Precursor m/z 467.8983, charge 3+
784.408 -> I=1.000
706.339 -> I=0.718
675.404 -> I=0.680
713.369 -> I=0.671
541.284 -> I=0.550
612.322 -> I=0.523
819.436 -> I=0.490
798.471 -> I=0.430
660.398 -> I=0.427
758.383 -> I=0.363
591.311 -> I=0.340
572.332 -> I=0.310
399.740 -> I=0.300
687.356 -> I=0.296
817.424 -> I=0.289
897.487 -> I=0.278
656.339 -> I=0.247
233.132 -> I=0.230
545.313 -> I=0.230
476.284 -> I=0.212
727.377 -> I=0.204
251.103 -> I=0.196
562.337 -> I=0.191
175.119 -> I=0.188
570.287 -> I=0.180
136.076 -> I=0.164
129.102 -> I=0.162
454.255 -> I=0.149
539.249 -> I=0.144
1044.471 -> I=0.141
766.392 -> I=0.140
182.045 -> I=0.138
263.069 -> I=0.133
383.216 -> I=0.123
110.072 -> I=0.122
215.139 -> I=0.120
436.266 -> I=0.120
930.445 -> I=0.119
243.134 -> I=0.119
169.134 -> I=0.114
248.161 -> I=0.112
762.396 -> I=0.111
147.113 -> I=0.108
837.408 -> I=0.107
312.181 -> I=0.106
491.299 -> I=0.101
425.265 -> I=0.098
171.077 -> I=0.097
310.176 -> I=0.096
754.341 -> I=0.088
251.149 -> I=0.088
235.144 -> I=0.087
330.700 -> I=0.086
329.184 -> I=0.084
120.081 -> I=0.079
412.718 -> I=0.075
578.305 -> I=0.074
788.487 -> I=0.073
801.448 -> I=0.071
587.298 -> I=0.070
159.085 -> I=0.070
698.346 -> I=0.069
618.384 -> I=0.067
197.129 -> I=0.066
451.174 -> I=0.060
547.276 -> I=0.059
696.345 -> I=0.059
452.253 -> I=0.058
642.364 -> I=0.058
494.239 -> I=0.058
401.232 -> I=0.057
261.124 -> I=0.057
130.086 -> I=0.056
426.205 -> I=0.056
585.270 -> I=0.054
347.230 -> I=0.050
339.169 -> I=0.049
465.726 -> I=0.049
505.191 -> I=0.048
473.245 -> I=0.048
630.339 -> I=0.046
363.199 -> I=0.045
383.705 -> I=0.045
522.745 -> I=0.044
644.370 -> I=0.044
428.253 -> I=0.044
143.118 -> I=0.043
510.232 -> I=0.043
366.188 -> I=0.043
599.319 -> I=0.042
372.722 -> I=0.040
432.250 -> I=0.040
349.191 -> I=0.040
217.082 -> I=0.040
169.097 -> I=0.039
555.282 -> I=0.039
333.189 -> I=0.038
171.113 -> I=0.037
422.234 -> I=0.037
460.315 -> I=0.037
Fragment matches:
- 175.119: y1 +R
- 383.216: y3 +HA
- 454.255: y4 +A
- 541.284: y5 +S
- 612.322: y6 +A
- 713.369: y7 +T
- 784.408: y8 +A
- 897.487: y9 +I
- 263.069: b2 +DM(+15.99)
- 366.188: y3-17
- 696.345: y7-17
- 766.392: y8-18
- 383.705: y8-18(2+)
- 110.072: H immonium
Candidates:
  DM(+15.99)LEIATASAHAR	secure, 99%
Mods: oxidation on M2; Formula: C57H96N18O21S; Calculated monoisotopic mass: 1400.6718 Da; Share of listed intensity explained: 26%; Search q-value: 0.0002; Protein: Uncharacterized protein (PPAR00522_LOCUS10826, A0A7S0UX72); Neutral mass: 1400.673 Da; Residues the ladder does not order: D1-M2, L3-E4, H11-A12

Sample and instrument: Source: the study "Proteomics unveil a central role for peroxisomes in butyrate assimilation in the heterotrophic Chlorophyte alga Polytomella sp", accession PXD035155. In terms of species, the sample is from Polytomella sp. SAG 198.80. Recorded for this sample: strain: SAG 198.80; material: cells; medium: HBP medium with butyrate (1 gC/L); time: exponential growth phase. The protease here was trypsin. MS/MS acquired on Q Exactive HF.